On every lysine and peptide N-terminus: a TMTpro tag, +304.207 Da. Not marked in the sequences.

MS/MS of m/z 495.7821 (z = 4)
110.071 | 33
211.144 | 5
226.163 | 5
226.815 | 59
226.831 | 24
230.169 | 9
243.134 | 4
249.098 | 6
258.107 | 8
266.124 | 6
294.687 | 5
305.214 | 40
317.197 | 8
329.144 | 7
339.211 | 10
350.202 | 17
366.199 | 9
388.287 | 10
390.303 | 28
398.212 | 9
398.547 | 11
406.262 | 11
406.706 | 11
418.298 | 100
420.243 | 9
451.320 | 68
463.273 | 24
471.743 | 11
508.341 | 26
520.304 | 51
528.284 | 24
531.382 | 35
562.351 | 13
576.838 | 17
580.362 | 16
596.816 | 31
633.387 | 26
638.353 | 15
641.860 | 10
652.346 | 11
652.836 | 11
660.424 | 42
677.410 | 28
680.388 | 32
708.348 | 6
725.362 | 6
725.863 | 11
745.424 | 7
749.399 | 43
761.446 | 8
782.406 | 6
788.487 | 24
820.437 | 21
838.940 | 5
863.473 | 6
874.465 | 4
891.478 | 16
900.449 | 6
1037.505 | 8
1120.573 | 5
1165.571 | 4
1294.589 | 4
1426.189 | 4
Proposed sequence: IIEQHINEPEK and a sodium ion in place of a proton (+21.982 Da), position not fixed by the fragments
Probability: 90%
Other candidates: nothing close
Measured neutral mass: 1979.099 Da
Fragment matches: 418.298 b1; 451.320 y1; 660.424 b3; 305.214 cleaved tag; 531.382 b2; 110.071 immonium H; 596.816 y7++; 677.410 y3; 390.303 a1; 788.487 b4; 463.273 b5++; 528.284 y6++; 576.838 b7++; 580.362 y2; 562.351 y2-H2O; 398.547 y7+++ M+1; 471.743 y5++; 652.346 b8++; 339.211 y3++; 398.212 y7+++; 258.107 internal EQ; 725.362 y9++; 266.124 internal QH; 226.163 y1++; 243.134 internal IE

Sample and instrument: enzyme=trypsin. Tandem mass spectra were obtained on Orbitrap Fusion Lumos.